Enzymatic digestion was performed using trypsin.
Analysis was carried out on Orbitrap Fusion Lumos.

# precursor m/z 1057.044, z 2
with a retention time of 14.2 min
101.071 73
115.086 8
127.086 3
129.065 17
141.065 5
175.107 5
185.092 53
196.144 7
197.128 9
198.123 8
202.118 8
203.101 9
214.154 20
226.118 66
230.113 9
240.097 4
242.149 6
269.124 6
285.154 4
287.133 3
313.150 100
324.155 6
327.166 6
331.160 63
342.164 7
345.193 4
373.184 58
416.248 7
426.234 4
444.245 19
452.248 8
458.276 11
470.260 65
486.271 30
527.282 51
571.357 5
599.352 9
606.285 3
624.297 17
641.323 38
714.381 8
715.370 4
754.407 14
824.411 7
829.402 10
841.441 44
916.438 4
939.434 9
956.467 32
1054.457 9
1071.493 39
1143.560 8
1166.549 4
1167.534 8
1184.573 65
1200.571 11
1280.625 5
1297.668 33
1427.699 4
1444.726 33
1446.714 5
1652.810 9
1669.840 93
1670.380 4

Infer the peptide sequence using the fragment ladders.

The precursor ion at m/z 1057.044 carries charge 2+, so its neutral mass is 2112.073 Da.

From a start of water plus a proton (19.018), the y ions read from the C-terminal end:
y 470.260: +451.242 = a gap that this step does not resolve
y 527.282: +57.022 = G
y 641.323: +114.041 = N
y 754.407: +113.084 = L/I
y 841.441: +87.034 = S
y 956.467: +115.026 = D
y 1071.493: +115.026 = D
y 1184.573: +113.080 = L/I
y 1297.668: +113.095 = L/I
y 1444.726: +147.058 = F
y 1669.840: +225.114 = tentatively P + Q, order unknown
Going from the last y ion to the whole peptide (MH+): 443.24 = a gap that this step does not resolve

Beginning at a proton (1.007), read the b ions from the N-terminus:
b2 203.101: +202.094 = tentatively A + M, or T + T, order unknown
b3 331.160: +128.059 = Q
b4 444.245: +113.085 = L/I

Result: [gap 202.094]QL[gap 225.114]FLLDDSLNG[gap 451.242], incomplete where a mass is shown. Mass does not tell L from I, so L stands for either.

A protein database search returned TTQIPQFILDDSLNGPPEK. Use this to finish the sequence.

Gap 202.094 -> TT (202.095)
Gap 225.114 -> PQ (225.111)
Gap 451.242 -> PPEK (451.243)
Whole peptide: calculated 2112.074 Da, measured 2112.073.

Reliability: very high, 99%
Interpreted peaks: imm Q 101.071; a2 175.107; b2-H2O 185.092; internal PQ-CO 198.123; internal TQ-CO 202.118; b2 203.101; internal QI-CO 214.154; internal PQ 226.118; internal TQ 230.113; internal QI 242.149; internal NGP 269.124; internal LNG 285.154; b3-H2O 313.150; internal PPE 324.155; b3 331.160; internal PQF 373.184; a4 416.248; b4-H2O 426.234; b4 444.245; y4-H2O 452.248; y4 470.260; internal IPQF 486.271; y5 527.282; internal PQFIL 599.352; y6-NH3 624.297; y6 641.323; internal PQFILD 714.381; y7 754.407; y8-NH3 824.411; y8 841.441; y9-NH3 939.434; y9 956.467; y10-NH3 1054.457; y10 1071.493; y11 1184.573; y12-NH3 1280.625; y12 1297.668; y13-NH3 1427.699; y13 1444.726; y15-NH3 1652.810; y15 1669.840